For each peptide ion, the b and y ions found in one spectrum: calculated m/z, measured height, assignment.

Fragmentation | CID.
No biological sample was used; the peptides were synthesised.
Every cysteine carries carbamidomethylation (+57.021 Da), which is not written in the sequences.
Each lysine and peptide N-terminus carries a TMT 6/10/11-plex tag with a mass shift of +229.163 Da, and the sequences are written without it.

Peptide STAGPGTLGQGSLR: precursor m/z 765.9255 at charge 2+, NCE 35
288.203	3	y2
317.202	26	b1
375.235	3	y3
416.238	1	y8++
418.250	40	b2
432.257	7	y4
444.749	1	y9++
489.287	51	b3
493.275	2	y10++
521.786	1	y11++
546.308	60	b4
557.304	1	y12++
560.315	5	y5
617.337	29	y6
643.361	3	b5
700.383	16	b6
730.421	22	y7
801.430	34	b7
831.468	10	y8
888.490	8	y9
914.514	34	b8
971.536	17	b9
985.543	74	y10
1042.564	100	y11
1099.594	22	b10
1113.601	47	y12
1156.616	7	b11
1214.649	42	y13
1243.648	11	b12
1356.732	18	b13

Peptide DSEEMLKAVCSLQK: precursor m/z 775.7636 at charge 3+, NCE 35
345.197	11	b1
376.276	42	y1
432.229	7	b2
432.744	7	y5++
504.334	26	y2
561.272	16	b3
617.418	21	y3
646.352	74	b7++
681.871	79	b8++
690.314	26	b4
696.426	28	y8++
704.450	28	y4
731.405	100	b9++
752.968	79	y9++
811.420	25	b10++
818.488	23	y10++
821.355	16	b5
854.936	19	b11++
864.481	54	y5
883.009	28	y11++
911.478	32	b12++
934.439	16	b6
947.531	16	y12++
963.549	28	y6
975.507	37	b13++
991.047	44	y13++
1034.587	28	y7
1291.697	4	b7
1391.844	9	y8
1461.802	4	b9

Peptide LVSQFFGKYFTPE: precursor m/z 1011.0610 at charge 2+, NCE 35
343.254	4	b1
442.323	5	b2
529.355	2	b3
657.413	5	b4
683.418	16	b8++
764.950	11	b9++
804.482	6	b5
838.484	46	b10++
839.938	11	y12++
889.008	100	b11++
937.534	2	b12++
951.550	5	b6
1070.572	4	y7
1217.640	3	y8
1364.709	3	y9
1365.829	5	b8
1579.799	3	y11
1675.961	1	b10
1678.868	2	y12
1777.009	1	b11

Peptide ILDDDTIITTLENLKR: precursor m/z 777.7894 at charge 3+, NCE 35
323.234	2	y3++
343.254	19	b1
380.256	30	y4++
444.777	2	y5++
456.338	14	b2
501.319	2	y6++
532.377	5	y2
551.843	5	y7++
571.365	55	b3
602.367	10	y8++
645.461	4	y3
658.909	15	y9++
686.392	27	b4
715.451	9	y10++
759.504	18	y4
765.974	74	y11++
801.419	36	b5
823.488	52	y12++
881.001	100	y13++
888.546	16	y5
902.467	22	b6
938.515	41	y14++
995.057	91	y15++
1001.630	8	y6
1015.551	35	b7
1079.125	38	b15++
1102.678	11	y7
1128.635	14	b8
1203.726	21	y8
1229.683	2	b9
1316.810	9	y9
1429.894	1	y10
1572.857	6	b12
1799.984	1	b14

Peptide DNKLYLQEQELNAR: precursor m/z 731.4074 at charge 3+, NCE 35
246.156	3	y2
345.197	20	b1
360.199	4	y3
408.753	17	b3++
459.240	4	b2
465.295	48	b4++
473.283	33	y4
546.826	100	b5++
602.326	15	y5
603.368	68	b6++
667.398	82	b7++
688.862	2	y11++
795.948	38	b9++
816.498	2	b3
859.427	28	y7
860.470	93	b10++
867.491	7	y12++
917.012	27	b11++
924.512	59	y13++
929.582	7	b4
974.033	29	b12++
987.485	30	y8
1009.552	23	b13++
1092.645	6	b5
1100.569	27	y9
1205.729	6	b6
1263.633	12	y10
1333.788	2	b7
1376.717	4	y11
1462.831	1	b8

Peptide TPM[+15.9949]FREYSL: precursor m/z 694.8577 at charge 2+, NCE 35
219.134	5	y2
331.218	100	b1
382.197	2	y3
407.708	11	y6++
439.741	12	b5++
504.263	23	b6++
511.240	10	y4
529.752	7	y8++
575.306	17	b3
585.794	24	b7++
629.310	50	b8++
667.341	10	y5
722.374	8	b4
814.409	12	y6
878.476	1	b5
961.445	1	y7
1058.498	83	y8
1170.582	15	b7

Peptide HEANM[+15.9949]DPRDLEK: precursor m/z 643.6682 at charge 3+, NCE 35
493.795	100	y6++
618.402	1	y3
717.366	1	y10++
733.429	1	y4
943.414	26	b6

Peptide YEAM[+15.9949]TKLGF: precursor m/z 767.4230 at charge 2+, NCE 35
393.234	29	b1
471.270	4	y6++
522.276	81	b2
593.313	35	b3
599.831	80	b6++
656.373	100	b7++
684.883	60	b8++
693.450	65	y4
740.349	13	b4
794.497	26	y5
841.396	7	b5
941.533	13	y6
1012.570	46	y7
1141.612	27	y8
1198.654	1	b6
1311.738	13	b7

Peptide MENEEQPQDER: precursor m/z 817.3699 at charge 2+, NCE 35
304.162	53	y2
361.211	6	b1
419.188	3	y3
490.253	16	b2
547.247	1	y4
604.296	8	b3
644.300	22	y5
733.339	19	b4
772.358	19	y6
862.381	33	b5
901.401	14	y7
990.440	54	b6
1030.444	8	y8
1087.493	1	b7
1144.487	15	y9
1215.551	7	b8
1273.529	10	y10
1330.578	100	b9
1459.621	16	b10

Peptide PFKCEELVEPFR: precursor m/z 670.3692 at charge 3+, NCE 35
416.278	5	b3++
419.240	37	y3
474.291	2	b2
496.294	4	b4++
548.283	5	y4
560.815	14	b5++
589.779	14	y9++
625.336	38	b6++
647.351	6	y5
681.878	25	b7++
731.412	23	b8++
760.435	8	y6
768.408	3	y10++
795.934	100	b9++
841.942	3	y11++
844.460	10	b10++
889.478	8	y7
917.994	18	b11++
1018.520	2	y8
1178.551	2	y9
1362.749	2	b7